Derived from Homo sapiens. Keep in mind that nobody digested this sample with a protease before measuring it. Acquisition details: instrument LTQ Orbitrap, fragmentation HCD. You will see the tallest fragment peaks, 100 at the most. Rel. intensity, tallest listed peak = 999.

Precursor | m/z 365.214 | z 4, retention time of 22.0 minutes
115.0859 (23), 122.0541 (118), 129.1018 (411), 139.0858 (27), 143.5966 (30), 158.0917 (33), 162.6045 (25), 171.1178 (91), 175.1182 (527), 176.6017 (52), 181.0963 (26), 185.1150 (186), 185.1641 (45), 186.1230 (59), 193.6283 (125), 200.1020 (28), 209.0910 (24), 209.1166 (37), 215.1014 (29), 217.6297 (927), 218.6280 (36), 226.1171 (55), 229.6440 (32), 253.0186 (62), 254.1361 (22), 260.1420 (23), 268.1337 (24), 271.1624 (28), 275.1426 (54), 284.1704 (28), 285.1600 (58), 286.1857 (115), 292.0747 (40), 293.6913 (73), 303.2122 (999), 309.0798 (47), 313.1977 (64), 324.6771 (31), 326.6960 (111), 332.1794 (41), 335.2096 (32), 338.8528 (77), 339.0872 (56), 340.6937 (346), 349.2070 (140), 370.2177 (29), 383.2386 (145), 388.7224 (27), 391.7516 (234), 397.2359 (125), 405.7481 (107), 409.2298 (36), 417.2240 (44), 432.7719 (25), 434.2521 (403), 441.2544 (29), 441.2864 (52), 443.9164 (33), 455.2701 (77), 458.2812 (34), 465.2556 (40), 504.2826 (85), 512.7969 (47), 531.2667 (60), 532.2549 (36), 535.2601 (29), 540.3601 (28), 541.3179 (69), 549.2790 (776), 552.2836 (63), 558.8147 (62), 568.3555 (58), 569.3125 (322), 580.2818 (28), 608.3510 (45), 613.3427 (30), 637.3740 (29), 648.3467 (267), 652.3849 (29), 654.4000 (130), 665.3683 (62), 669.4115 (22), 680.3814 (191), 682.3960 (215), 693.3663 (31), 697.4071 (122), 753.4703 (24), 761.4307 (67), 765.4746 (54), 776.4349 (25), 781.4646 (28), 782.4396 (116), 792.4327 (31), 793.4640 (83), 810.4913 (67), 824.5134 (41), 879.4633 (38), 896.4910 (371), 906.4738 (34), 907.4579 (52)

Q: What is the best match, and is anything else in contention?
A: {"KNVRAQLVDMKR": "99%"}

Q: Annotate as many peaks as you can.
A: y2-NH3²⁺ (143.5966), y1-NH3 (158.0917), b3-H2O²⁺ (162.6045), y1 (175.1182), internal AQ (200.1020), y3-NH3²⁺ (209.1166), internal VD (215.1014), y3²⁺ (217.6297), b2-NH3 (226.1171), internal MK (260.1420), y4²⁺ (275.1426), y2-NH3 (286.1857), y2 (303.2122), y5²⁺ (324.6771), b6-NH3²⁺ (340.6937), b6²⁺ (349.2070), internal NVR (370.2177), b7-NH3²⁺ (397.2359), b7²⁺ (405.7481), y3-NH3 (417.2240), y3 (434.2521), internal NVRA (441.2544), y11³⁺ (443.9164), internal VRAQ (455.2701), b9-NH3²⁺ (504.2826), b9²⁺ (512.7969), y4-H2O (531.2667), y4-NH3 (532.2549), y4 (549.2790), y9²⁺ (558.8147), b10-H2O²⁺ (569.3125), y10²⁺ (608.3510), y5 (648.3467), y11²⁺ (665.3683), a6 (669.4115), b6-NH3 (680.3814), b6 (697.4071), y6 (761.4307), b7-NH3 (793.4640), b7 (810.4913)

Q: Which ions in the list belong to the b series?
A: b6, b7 and b9.

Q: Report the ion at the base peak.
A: What appears at m/z 303.2122 is y2, namely the last 2 residues (KR), charge 1+.

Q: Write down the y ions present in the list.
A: y1, y2, y3, y4, y5, y6, y9, y10 and y11.

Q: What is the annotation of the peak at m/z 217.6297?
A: m/z 217.6297, ion y3²⁺, the last 3 residues (MKR), charge 2+.